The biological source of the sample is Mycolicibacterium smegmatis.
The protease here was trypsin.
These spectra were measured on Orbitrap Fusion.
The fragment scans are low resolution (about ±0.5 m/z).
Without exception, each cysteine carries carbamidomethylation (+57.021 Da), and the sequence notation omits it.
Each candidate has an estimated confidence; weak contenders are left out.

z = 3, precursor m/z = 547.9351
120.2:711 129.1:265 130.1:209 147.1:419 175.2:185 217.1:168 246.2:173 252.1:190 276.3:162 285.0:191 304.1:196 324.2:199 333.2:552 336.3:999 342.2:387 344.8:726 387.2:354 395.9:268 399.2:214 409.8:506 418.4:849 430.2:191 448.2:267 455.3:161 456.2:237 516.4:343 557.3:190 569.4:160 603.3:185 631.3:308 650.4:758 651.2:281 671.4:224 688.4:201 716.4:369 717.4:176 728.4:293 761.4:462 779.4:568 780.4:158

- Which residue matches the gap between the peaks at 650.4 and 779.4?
  Gap of 129.0 observed, consistent with residue mass 129.0 for glutamate (E).

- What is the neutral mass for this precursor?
  1640.783 Da, where the mass equals 3 times (m/z − 1.00728).

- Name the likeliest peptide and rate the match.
  LGFHNFFETTDSVK
Confidence: confident, 99%

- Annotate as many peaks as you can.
  120.2 (F immonium), 129.1 (y1-H2O), 147.1 (y1), 246.2 (y2), 333.2 (y3), 430.2 (y4-H2O), 448.2 (y4), 569.4 (b5), 650.4 (y6), 651.2 (y6 13C), 716.4 (b6), 717.4 (b6 13C), 779.4 (y7), 780.4 (y7 13C)